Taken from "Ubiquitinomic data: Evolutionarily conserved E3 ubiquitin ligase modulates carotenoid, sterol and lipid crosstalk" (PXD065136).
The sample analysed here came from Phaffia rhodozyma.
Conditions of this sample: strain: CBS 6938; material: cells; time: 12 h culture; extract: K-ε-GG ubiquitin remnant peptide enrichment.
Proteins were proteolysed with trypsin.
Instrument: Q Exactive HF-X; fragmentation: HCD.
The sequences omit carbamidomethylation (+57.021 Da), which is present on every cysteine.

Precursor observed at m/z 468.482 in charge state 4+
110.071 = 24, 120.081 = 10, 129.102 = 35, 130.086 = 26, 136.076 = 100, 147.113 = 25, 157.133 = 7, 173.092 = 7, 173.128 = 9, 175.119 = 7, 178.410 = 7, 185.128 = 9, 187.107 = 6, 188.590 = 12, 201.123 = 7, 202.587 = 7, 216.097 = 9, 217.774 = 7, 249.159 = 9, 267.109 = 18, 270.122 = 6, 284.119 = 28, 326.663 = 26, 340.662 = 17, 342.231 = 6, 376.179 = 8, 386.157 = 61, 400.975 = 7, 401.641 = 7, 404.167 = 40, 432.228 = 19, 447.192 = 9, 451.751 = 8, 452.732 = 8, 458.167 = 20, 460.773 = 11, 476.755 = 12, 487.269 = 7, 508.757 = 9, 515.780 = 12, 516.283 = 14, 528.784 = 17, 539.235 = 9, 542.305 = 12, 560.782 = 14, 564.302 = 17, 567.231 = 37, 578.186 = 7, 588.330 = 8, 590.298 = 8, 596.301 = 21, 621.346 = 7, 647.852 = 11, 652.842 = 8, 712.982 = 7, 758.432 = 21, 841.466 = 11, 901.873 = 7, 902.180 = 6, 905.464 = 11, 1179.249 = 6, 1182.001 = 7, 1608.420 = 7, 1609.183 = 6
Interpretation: HEHYLASQM(ox)GLRPGMK
Certainty: 0.99
Close rivals: none close
Modified residues: oxidation on M9
Formula: C80H127N25O23S2
Matched intensity: 66%
Bonds covered: 10 of 15
Source protein: Sterol 24-C-methyltransferase (A0A0F7SW91)
Location: 82-97
Species: Phaffia rhodozyma
Order not shown by the fragments: H1-E2, S7-Q8, G10-L11, P13-M15
Fragment ions: imm H at 110.071 | y1-H2O at 129.102 | y1-NH3 at 130.086 | imm Y at 136.076 | y1 at 147.113 | int. LA-CO at 157.133 | int. LA at 185.128 | b3 2+ at 202.587 | int. SQ at 216.097 | b2 at 267.109 | b4 2+ at 284.119 | b5 2+ at 340.662 | b6 2+ at 376.179 | b3-H2O at 386.157 | b3 at 404.167 | y4 at 432.228 | y9-NH3 2+ at 508.757 | y10-CH4SO 2+ at 528.784 | a4 at 539.235 | y10 2+ at 560.782 | y11-CH4SO 2+ at 564.302 | b4 at 567.231 | y5 at 588.330 | y11 2+ at 596.301 | y12 2+ at 652.842 | y7 at 758.432 | y8-CH4SO at 841.466 | y8 at 905.464